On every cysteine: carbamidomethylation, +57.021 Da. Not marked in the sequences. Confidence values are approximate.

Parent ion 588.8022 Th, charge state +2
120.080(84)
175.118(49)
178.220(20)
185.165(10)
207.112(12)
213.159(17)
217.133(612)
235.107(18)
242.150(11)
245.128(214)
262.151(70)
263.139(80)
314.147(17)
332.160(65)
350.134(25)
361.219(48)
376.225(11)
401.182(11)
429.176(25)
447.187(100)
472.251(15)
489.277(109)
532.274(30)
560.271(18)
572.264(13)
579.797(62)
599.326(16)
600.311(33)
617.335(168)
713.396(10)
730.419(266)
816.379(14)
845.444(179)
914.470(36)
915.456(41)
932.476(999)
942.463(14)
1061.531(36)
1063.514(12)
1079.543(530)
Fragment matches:
175.12 y1 +R
262.15 y2 +S
361.22 y3 +V
489.28 y4 +Q
617.34 y5 +Q
730.42 y6 +L
845.44 y7 +D
932.48 y8 +S
1079.54 y9 +F
245.13 b2 +PF
332.16 b3 +S
447.19 b4 +D
560.27 b5 +L
816.38 b7 +QQ
915.46 b8 +V
472.25 y4-NH3
599.33 y5-H2O
600.31 y5-NH3
713.40 y6-NH3
914.47 y8-H2O
1061.53 y9-H2O
314.15 b3-H2O
429.18 b4-H2O
217.13 a2
532.27 a5
579.80 p-H2O++
207.11 FS-CO internal
235.11 FS internal
242.15 LQ internal
350.13 FSD internal
120.08 imm F
Candidate sequences:
1. PFSDLQQVSR (0.99)
Modifications: none | Molecular formula: C51H81N15O17 | Calculated mass: 1175.5935 Da | Precursor mass error: -3.1 ppm | Matched intensity: 95% | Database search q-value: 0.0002 | Source protein: Ragulator complex protein LAMTOR1 (LAMTOR1, Q6IAA8) | Location: 125-134 | Termini: one end was not made by the enzyme

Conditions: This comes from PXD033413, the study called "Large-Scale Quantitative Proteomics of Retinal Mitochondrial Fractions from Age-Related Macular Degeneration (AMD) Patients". Derived from Homo sapiens. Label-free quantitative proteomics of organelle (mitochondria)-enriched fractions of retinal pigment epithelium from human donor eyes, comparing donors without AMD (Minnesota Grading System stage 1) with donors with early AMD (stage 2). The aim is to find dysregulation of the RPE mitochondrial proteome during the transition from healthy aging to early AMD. Sample details: material: retinal pigment epithelium, organelle-enriched fraction; clinical group: no AMD (Minnesota Grading System stage 1). The proteins had been digested by trypsin. The mass spectrometer used for acquisition was Orbitrap Fusion Lumos.